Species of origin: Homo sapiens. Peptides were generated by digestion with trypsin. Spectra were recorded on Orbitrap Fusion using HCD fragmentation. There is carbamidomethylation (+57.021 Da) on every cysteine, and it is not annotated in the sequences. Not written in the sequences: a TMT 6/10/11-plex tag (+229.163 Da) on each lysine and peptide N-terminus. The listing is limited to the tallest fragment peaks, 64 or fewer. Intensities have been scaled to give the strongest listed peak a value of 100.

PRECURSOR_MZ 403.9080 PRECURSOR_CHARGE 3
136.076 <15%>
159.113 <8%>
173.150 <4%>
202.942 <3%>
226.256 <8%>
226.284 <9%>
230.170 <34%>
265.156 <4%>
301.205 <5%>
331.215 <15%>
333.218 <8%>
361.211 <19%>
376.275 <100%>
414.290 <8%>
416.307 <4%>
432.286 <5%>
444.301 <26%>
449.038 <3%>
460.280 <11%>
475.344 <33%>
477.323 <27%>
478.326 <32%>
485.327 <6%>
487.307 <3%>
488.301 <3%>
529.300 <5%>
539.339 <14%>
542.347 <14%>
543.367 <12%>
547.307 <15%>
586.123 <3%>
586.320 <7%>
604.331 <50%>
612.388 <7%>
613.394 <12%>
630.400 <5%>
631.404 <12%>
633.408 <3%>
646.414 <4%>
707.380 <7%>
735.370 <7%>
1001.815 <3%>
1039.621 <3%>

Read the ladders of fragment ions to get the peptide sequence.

Precursor m/z 403.9080 at 3+ works out to 1208.702 Da neutral mass.

Take a proton (1.007) as the start and read the b series from the N-terminus:
b1 361.211: +360.204 = M with the terminal +229.16
b2 460.280: +99.069 = V
b3 547.307: +87.027 = S
b4 604.331: +57.024 = G
b5 735.370: +131.039 = M
Remainder from the last b ion to MH+ minus water: 456.33 = a gap that fits K(+229.16) + V (order open)

From these steps alone: MVSGM<456.33>.

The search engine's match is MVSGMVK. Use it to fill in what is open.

The gap of 456.33 is VK(+229.16), calculated 456.326.
Whole peptide: calculated 1208.703 Da, measured 1208.702.

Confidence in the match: 99%
Identified fragments:
m/z 230.170: tag ion
m/z 333.218: a1
m/z 361.211: b1
m/z 376.275: y1
m/z 432.286: a2
m/z 460.280: b2
m/z 475.344: y2
m/z 529.300: b3-H2O
m/z 547.307: b3
m/z 586.320: b4-H2O
m/z 604.331: b4
m/z 707.380: a5
m/z 735.370: b5